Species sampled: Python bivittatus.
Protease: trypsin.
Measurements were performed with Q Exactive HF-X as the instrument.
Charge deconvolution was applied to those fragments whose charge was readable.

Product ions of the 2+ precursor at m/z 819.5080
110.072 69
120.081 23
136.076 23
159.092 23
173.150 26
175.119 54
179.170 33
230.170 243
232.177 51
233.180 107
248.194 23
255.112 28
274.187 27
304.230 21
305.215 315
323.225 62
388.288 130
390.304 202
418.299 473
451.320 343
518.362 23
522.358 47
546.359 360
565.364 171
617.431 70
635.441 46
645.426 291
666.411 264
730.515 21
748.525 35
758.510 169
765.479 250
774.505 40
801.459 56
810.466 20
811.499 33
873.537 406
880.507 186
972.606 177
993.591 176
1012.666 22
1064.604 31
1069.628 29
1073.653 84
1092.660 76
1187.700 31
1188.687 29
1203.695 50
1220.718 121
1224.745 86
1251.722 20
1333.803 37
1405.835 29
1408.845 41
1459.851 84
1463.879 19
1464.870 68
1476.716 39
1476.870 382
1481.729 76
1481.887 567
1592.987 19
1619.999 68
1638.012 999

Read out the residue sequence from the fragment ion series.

Precursor neutral mass is 1637.001 Da (m/z 819.5080, charge state 2+).

From the C-terminus, the y series, with water plus one proton (19.018) as its origin:
y1 451.320: +432.302 = K(+304.21)
y2 565.364: +114.044 = N
y3 666.411: +101.047 = T
y4 765.479: +99.068 = V
y5 880.507: +115.028 = D
y6 993.591: +113.084 = L/I
y7 1092.660: +99.069 = V
y8 1220.718: +128.058 = Q
Step from the final y ion to the whole peptide (MH+): 417.29 = L/I with the terminal +304.21

Stepping through the b ions from the N-terminus, beginning from a proton (1.007):
b1 418.299: +417.292 = L/I with the terminal +304.21
b2 546.359: +128.060 = Q
b3 645.426: +99.067 = V
b4 758.510: +113.084 = L/I
b5 873.537: +115.027 = D
b6 972.606: +99.069 = V
b7 1073.653: +101.047 = T
b8 1187.700: +114.047 = N
Between the last b ion and the whole peptide (MH+ - H2O): 432.30 = K(+304.21)

So the match is (+304.21)-IQVLDVTNK(+304.21), and its mass works out to 1637.001 Da. The steps do not tell L from I, so the letters chosen there are not shown by the ladders.

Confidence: confident
Peak annotations:
451.320 y1 +K(+304.21)
565.364 y2 +N
666.411 y3 +T
765.479 y4 +V
880.507 y5 +D
993.591 y6 +L
1092.660 y7 +V
1220.718 y8 +Q
418.299 b1 +(+304.21)-I
546.359 b2 +Q
645.426 b3 +V
758.510 b4 +L
873.537 b5 +D
972.606 b6 +V
1073.653 b7 +T
1187.700 b8 +N
1203.695 y8-NH3
390.304 a1
518.362 a2
617.431 a3
730.515 a4
1638.012 parent
305.215 whole tag